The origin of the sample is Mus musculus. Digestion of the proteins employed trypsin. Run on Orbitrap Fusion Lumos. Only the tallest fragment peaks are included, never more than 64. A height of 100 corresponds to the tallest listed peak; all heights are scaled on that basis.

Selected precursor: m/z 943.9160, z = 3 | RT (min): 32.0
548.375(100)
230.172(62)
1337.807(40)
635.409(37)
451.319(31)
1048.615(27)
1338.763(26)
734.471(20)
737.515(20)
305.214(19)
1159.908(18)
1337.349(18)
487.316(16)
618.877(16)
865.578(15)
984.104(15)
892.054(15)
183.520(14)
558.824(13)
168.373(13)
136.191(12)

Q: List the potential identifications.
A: [TMTpro]-K[TMTpro]QIEELK[TMTpro]GQEVSPK[TMTpro]
Assignment confidence: very high, 99%
Alternatives: n/a

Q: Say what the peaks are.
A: 451.319: y_1; 548.375: y_2; 635.409: y_3; 734.471: y_4; 1048.615: y_7; 737.515: b_1; 865.578: b_2; 618.877: b_5++; 984.104: b_9++; 305.214: whole tag